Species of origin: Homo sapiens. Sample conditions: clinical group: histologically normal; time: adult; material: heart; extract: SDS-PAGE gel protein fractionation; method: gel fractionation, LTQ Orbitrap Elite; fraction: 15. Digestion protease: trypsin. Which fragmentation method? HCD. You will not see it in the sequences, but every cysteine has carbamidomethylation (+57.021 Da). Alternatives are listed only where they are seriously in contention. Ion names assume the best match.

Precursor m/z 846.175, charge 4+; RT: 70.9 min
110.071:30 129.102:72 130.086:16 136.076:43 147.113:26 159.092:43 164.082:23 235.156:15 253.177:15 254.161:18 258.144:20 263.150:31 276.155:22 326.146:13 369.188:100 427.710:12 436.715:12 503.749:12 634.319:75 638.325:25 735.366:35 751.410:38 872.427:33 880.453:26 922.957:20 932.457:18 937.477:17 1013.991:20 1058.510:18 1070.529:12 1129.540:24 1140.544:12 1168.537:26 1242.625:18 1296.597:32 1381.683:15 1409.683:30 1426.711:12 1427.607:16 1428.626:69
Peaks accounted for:
y1 +K 147.113
y2 +E 276.155
y5 +PFN 634.319
y6 +T 735.366
y7 +H 872.427
y7²⁺ 436.715
y8 +W 1058.510
y9 +A 1129.540
y10 +L 1242.625
y15²⁺ 922.957
b2 +RP 254.161
b3 +D 369.188
b6 +PAT 638.325
b7 +I 751.410
b8 +E 880.453
b9 +G 937.477
b11 +CA 1168.537
b12 +Q 1296.597
b13 +L 1409.683
b17²⁺ 932.457
b18²⁺ +Y 1013.991
b19²⁺ +L 1070.529
y1-H2O 129.102
y1-NH3 130.086
y2-H2O 258.144
y7-H2O²⁺ 427.710
a11 1140.544
a13 1381.683
imm(H) 110.071
imm(Y) 136.076
imm(W) 159.092
First choice: RPDPATIEGCAQLKPNN[Deamidated]YLLAWHTPFNEK (55%); RPDPATIEGCAQLKPN[Deamidated]NYLLAWHTPFNEK (40%)
The peaks do not settle the modification site.
Protein match: Inactive ADP-ribosyltransferase ARH2 (ADPRHL1, Q8NDY3)
Observed mass: 3380.671 Da